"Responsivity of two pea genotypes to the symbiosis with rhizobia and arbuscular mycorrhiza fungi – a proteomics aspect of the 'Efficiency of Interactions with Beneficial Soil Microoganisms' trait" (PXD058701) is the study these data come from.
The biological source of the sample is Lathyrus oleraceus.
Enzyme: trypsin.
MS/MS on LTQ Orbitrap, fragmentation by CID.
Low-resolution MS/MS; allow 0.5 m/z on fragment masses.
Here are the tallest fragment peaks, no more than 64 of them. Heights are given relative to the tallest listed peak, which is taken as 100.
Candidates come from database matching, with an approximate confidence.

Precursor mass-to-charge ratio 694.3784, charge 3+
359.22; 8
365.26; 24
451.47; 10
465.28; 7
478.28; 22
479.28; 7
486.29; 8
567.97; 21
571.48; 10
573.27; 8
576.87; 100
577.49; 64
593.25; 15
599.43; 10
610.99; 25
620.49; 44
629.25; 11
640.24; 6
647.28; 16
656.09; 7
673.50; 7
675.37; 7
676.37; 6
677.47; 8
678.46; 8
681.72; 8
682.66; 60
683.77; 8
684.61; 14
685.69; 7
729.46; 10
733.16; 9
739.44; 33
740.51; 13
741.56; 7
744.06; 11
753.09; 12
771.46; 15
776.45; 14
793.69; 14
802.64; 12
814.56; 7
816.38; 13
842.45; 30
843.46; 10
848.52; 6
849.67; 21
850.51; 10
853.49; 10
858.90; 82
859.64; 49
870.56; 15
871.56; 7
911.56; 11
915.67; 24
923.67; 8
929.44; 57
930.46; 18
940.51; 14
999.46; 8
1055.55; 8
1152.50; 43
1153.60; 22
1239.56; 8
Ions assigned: y3 at 365.26, y4 at 478.28, y5 at 577.49, y7 at 853.49, y8 at 940.51, y9 at 1055.55, y10 at 1152.50, y10²⁺ at 576.87, y11 at 1239.56, y11²⁺ at 620.49, y12²⁺ at 656.09, b4 at 486.29, b5 at 599.43, b7 at 771.46, b8 at 842.45, b9 at 929.44, b9²⁺ at 465.28, b11²⁺ at 571.48, b14²⁺ at 753.09, b15²⁺ at 802.64, b16²⁺ at 858.90, y6-NH3 at 673.50, y10-H2O²⁺ at 567.97, b14-H2O²⁺ at 744.06, b17-H2O²⁺ at 923.67, y17-H2O²⁺ or b9-H2O at 911.56, y4 13C at 479.28, b8 13C at 843.46, b9 13C at 930.46, y10 13C at 1153.60
Potential peptides: {"LKEDITAASPDSYLVLFAK": "99%"}
Modified residues: none; Molecular formula: C96H153N21O30; Monoisotopic mass: 2080.1092 Da; Share of listed intensity explained: 59%; Cleavages seen: 11 of 18; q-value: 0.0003; Protein: Bet v I/Major latex protein domain-containing protein (KIW84_061206, A0A9D4W2C8); Neutral mass: 2080.113 Da; Order taken from the database: L1-D4, T6-A7, Y13-L14, F17-K19